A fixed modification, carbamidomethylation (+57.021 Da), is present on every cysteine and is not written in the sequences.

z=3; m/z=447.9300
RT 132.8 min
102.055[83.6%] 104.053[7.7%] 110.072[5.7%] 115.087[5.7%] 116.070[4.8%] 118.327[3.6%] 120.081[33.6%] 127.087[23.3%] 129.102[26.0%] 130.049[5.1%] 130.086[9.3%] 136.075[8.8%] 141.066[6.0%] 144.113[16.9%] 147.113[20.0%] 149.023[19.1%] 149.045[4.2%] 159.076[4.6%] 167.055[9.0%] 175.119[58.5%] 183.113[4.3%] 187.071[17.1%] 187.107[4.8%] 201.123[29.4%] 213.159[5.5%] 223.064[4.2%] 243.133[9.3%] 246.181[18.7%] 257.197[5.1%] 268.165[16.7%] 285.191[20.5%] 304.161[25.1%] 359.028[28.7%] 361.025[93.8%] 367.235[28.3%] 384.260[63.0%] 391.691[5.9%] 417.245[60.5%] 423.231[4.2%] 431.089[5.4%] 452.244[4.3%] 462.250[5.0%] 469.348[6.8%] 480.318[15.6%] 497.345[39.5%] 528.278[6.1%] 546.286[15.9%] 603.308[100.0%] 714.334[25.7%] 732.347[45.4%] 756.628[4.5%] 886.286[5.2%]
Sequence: [Carbamyl]-KLVILEGELER
Conf.: confident, 99%
Molecular formula: C59H104N16O19; Matched intensity: 62%; Measured neutral mass: 1340.768 Da; Residues the ladder does not order: K1-L2
Fragment ions:
102.06 → imm E
144.11 → a1
159.08 → internal-EG-28
175.12 → y1
187.07 → internal-EG
213.16 → internal-LV
243.13 → internal-LE
257.20 → a2
268.17 → b2-17
285.19 → b2
304.16 → y2
367.24 → b3-17
384.26 → b3
417.25 → y3
469.35 → a4
480.32 → b4-17
497.35 → b4
528.28 → y4-18
546.29 → y4
603.31 → y5
714.33 → y6-18
732.35 → y6

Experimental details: Origin (species): Homo sapiens. Sample details: material: saphenous vein tissue; clinical group: varicose vein; extract: 4 M guanidine hydrochloride extract. The peptides result from digestion with trypsin. Fragmentation: HCD.